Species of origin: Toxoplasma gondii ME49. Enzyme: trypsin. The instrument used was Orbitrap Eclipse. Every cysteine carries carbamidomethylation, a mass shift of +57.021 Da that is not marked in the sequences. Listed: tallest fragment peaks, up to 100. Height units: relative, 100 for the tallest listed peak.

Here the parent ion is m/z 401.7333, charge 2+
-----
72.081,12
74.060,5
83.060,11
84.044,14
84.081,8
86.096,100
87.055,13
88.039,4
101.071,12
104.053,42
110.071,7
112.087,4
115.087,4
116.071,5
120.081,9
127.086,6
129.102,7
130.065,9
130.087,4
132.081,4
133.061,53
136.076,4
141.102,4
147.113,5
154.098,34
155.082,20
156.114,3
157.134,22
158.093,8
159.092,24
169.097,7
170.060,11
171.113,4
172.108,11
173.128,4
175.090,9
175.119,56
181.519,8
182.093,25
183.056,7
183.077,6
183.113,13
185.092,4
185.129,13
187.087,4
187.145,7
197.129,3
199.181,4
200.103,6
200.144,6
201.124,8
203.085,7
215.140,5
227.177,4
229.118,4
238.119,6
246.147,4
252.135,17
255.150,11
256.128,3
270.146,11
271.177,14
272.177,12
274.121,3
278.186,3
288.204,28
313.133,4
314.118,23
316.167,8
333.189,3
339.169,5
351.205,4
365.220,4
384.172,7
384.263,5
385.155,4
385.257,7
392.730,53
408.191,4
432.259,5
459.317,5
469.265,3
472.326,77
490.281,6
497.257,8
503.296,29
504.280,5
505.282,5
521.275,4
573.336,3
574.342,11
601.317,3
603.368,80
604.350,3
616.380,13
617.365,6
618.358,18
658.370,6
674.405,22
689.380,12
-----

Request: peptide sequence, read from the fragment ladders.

Precursor (2+) at m/z 401.7333: neutral mass 801.452 Da.

y series, read from the C-terminus, beginning at water plus a proton (19.018):
y1 175.119: +156.101 = R
y2 288.204: +113.085 = L/I
y4 472.326: +184.122 = a mass that would fit A + L/I
y5 603.368: +131.042 = M
y6 674.405: +71.037 = A
MH+ minus the last y ion: 128.05 = Q

Reading, N- to C-terminus: QAM[184.122]LR (unresolved stretches are given as masses). L is written for L/I.

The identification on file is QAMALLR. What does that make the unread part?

- AL: calculated 184.121, observed 184.122
The peptide's calculated mass is 801.453 Da.

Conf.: secure, 98%
Fragment matches: 84.044 Q-17 immonium, 86.096 L/I immonium, 101.071 a1, 104.053 M immonium, 112.087 R-17 immonium, 157.134 int(AL-28), 158.093 y1-17, 172.108 a2, 175.090 int(AM-28), 175.119 y1, 182.093 b2-18, 183.077 b2-17, 185.129 int(AL), 199.181 int(LL-28), 200.103 b2, 203.085 int(AM), 227.177 int(LL), 271.177 y2-17, 274.121 int(AMA), 288.204 y2, 313.133 b3-18, 314.118 b3-17, 384.172 b4-18, 384.263 y3-17, 385.155 b4-17, 392.730 precursor-18^2, 472.326 y4, 497.257 b5-18, 603.368 y5, 674.405 y6